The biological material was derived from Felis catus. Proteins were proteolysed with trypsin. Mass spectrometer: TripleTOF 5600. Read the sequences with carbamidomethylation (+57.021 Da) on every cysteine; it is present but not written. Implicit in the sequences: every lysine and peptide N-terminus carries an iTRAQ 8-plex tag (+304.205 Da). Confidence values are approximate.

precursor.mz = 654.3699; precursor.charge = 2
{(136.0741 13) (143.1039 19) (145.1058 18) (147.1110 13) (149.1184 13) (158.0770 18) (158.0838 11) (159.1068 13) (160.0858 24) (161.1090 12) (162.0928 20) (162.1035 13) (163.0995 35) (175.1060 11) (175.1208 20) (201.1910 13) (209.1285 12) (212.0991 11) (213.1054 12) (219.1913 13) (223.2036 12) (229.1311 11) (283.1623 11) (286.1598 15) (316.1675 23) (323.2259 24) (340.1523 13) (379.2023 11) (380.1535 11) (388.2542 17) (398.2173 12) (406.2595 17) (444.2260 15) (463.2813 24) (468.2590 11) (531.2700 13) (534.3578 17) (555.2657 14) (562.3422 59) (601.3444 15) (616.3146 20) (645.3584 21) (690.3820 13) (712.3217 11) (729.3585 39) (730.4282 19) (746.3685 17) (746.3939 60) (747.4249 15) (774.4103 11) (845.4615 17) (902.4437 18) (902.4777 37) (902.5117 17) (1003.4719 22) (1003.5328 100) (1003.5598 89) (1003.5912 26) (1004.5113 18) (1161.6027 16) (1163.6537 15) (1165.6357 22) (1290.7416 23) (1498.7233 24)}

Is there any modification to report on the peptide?
Nope.

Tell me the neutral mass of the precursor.
The neutral mass is 1306.725 Da, from (m/z − 1.00728) × 2.

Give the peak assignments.
y(1) 175.1208
internal PAF 316.1675
b(1) 406.2595
internal PAFQ 444.2260
b(2) 463.2813
a(3) 534.3578
b(3) 562.3422
precursor-H2O^2+ 645.3584
y(6)-NH3 729.3585
b(5) 730.4282
y(6) 746.3939
y(7) 845.4615
y(8) 902.4777

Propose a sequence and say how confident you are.
TGVPAFQQR, confident

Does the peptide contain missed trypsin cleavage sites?
No missed sites.